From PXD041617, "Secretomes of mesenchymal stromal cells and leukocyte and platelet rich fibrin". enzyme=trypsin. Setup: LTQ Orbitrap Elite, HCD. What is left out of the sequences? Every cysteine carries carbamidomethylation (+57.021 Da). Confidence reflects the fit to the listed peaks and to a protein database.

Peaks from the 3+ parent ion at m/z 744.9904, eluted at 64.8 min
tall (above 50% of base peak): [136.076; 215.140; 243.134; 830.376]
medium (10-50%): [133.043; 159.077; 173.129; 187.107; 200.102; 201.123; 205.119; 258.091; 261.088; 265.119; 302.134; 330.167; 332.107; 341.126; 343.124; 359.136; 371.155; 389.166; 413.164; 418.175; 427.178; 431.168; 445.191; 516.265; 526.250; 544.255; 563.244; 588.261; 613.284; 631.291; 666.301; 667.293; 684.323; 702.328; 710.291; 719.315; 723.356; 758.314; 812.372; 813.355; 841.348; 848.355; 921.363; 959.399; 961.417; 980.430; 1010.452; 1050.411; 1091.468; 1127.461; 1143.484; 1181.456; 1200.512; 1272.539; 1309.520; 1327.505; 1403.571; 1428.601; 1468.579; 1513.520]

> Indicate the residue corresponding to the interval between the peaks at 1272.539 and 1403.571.
That is a gap of 131.032, so it matches methionine (M) (residue mass 131.040).

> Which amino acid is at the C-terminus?
Residue: serine (S).

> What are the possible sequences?
LESDVSAQMEYCRTPCTVS
Confidence: near certain, 99%
Alternative assignments: -

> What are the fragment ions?
215.140 a2
243.134 b2
136.076 imm Y
830.376 b8
445.191 b4
980.430 y8
205.119 y2
516.265 a5
173.129 internal-TV-28
1143.484 y9
332.107 internal-ESD
544.255 b5
389.166 internal-SDVS
341.126 internal-TPC-18
302.134 internal-SDV
613.284 b6-18
201.123 internal-TV
330.167 b3
261.088 internal-ME
812.372 b8-18
359.136 internal-TPC
187.107 y2-18
1403.571 y11
961.417 b9
1272.539 y10
563.244 y5
200.102 internal-AQ
133.043 imm C(cam)
813.355 b8-17
526.250 b5-18
159.077 internal-SA
684.323 b7-18
702.328 b7
631.291 b6
427.178 b4-18
258.091 internal-PC
418.175 internal-SAQM